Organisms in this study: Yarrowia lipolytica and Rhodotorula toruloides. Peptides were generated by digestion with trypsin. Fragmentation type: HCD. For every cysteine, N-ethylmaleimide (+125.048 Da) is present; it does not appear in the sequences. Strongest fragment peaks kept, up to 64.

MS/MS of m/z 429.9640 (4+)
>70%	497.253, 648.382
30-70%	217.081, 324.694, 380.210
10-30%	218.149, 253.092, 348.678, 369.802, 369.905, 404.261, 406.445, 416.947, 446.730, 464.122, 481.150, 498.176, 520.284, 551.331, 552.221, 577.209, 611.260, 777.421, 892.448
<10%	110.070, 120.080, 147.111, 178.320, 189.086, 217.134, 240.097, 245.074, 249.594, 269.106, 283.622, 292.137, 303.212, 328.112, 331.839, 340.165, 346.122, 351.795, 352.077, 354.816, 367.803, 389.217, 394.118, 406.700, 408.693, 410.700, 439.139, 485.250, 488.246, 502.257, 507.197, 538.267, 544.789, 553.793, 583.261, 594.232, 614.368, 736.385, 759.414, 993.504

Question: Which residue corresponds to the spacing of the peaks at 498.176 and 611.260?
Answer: Here the gap is 113.084, a match for leucine or isoleucine (L/I) with its residue mass of 113.084.

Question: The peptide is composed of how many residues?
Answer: Residue count: 14.

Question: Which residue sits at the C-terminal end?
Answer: Lysine (K).

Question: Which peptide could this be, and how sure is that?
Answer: {"NMHDLLTDEPFTRK": "99%"}

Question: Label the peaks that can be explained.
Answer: [(147.111, "y1"), (303.212, "y2"), (404.261, "y3"), (551.331, "y4"), (648.382, "y5"), (324.694, "y5²⁺"), (777.421, "y6"), (389.217, "y6²⁺"), (892.448, "y7"), (446.730, "y7²⁺"), (993.504, "y8"), (497.253, "y8²⁺"), (331.839, "y8³⁺"), (553.793, "y9²⁺"), (736.385, "y12²⁺"), (498.176, "b4"), (249.594, "b4²⁺"), (611.260, "b5"), (759.414, "y6-H2O"), (380.210, "y6-H2O²⁺"), (488.246, "y8-H2O²⁺"), (544.789, "y9-H2O²⁺"), (481.150, "b4-NH3"), (594.232, "b5-NH3"), (583.261, "a5"), (189.086, "int. TD-CO"), (217.081, "int. TD"), (245.074, "int. DE"), (253.092, "int. HD"), (269.106, "int. MH"), (328.112, "int. TDE-H2O"), (346.122, "int. TDE"), (110.070, "Imm-H"), (120.080, "Imm-F")]

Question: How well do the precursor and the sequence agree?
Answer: Error -1.9 ppm vs. calculated m/z 429.9648.

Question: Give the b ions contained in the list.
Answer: b4 and b5.

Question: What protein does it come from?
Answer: RHTO0S04e10000g1_1 (RHTO0S_04e10000g, A0A061AWN1, Rhodotorula toruloides), residues 143 to 156 (shared; other genes: 1).

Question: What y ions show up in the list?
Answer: y1, y2, y3, y4, y5, y6, y7, y8, y9 and y12.